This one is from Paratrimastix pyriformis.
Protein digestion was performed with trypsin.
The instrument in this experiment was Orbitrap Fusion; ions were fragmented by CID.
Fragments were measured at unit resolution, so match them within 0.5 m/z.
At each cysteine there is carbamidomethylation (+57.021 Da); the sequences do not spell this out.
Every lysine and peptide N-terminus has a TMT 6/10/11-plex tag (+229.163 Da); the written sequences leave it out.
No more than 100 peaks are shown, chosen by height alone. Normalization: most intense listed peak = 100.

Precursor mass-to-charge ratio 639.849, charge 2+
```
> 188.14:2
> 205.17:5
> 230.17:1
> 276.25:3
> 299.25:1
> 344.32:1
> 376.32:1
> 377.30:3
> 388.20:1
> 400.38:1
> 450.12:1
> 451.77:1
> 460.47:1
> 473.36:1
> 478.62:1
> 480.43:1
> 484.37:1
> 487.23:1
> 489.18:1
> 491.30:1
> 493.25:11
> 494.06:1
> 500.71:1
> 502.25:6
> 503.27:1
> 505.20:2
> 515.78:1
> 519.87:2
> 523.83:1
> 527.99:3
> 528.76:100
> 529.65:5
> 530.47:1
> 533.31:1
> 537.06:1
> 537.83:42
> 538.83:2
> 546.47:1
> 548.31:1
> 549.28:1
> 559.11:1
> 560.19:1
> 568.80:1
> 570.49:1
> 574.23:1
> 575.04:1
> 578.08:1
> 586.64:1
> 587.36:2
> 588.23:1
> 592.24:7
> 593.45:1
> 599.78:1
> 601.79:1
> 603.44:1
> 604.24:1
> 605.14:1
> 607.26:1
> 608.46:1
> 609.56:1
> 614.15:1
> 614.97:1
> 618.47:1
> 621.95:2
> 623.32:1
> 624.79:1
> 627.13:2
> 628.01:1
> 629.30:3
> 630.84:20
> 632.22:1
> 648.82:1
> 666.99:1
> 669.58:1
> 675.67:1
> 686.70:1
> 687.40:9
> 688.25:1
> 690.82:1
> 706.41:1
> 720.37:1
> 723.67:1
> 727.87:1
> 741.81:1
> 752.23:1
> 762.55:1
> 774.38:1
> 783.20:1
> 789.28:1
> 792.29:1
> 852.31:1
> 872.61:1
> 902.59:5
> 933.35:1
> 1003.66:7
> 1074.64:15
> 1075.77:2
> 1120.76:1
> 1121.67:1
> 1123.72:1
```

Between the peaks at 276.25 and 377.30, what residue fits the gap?
gap=101.05; residue=threonine (T); residue mass=101.05

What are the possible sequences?
GLSTVSQTAW (high)

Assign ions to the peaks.
parent-H2O^2 = 630.84, b9 = 1074.64, b5 = 687.40, y5 = 592.24, b8 = 1003.66, b7 = 902.59, y1 = 205.17, y2 = 276.25, y3 = 377.30, y1-NH3 = 188.14, b9 iso1 = 1075.77, b5 iso1 = 688.25

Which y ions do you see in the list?
y1, y2, y3 and y5.

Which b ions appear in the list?
b5, b7, b8 and b9.